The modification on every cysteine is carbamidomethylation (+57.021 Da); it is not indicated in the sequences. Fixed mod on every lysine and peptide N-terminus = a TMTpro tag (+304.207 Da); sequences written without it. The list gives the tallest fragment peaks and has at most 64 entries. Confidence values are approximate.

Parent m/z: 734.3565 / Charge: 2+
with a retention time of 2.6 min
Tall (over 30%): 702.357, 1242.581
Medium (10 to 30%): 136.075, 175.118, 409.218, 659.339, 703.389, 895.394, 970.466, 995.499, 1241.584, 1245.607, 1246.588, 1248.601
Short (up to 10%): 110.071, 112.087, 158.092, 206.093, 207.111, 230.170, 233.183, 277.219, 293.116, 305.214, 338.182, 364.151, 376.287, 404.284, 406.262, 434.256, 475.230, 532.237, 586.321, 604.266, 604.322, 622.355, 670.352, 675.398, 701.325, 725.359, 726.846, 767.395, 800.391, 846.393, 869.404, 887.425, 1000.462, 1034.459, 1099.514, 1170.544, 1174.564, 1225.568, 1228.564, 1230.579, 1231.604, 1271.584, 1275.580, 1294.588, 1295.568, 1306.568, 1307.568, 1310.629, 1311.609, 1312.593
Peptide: EM[Oxidation]SVYEAYR - secure, 99%
Chemical formula: C58[13C]7H99N13[15N]2O21S
Calculated monoisotopic mass: 1466.7036 Da
Precursor mass error: -3.5 ppm
Share of listed intensity explained: 46%
Cleavages seen: 7 of 8
Labelled peaks: 175.118: y(1) +R, 338.182: y(2) +Y, 409.218: y(3) +A, 701.325: y(5) +YE, 800.391: y(6) +V, 887.425: y(7) +S, 1034.459: y(8) +M[Oxidation], 434.256: b(1) +E, 767.395: b(4) +M[Oxidation]SV, 158.092: y(1)-NH3, 970.466: y(8)-CH4SO, 604.322: b(3)-CH4SO, 703.389: b(4)-CH4SO, 995.499: b(6)-CH4SO, 1275.580: b(8)-H2O, 406.262: a(1), 702.357: prec-CH4SO^2+, 725.359: prec-H2O^2+, 112.087: imm. R-NH3, 136.075: imm. Y, 305.214: tag ion

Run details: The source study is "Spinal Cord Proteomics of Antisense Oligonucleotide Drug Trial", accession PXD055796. The origin of the sample is Homo sapiens. Conditions of this sample: run type: fraction series; material: spinal cord tissue; extract: high-pH reversed-phase peptide fraction; fraction: 54. Proteins were digested with trypsin. Fragmentation: HCD; instrument: Orbitrap Astral.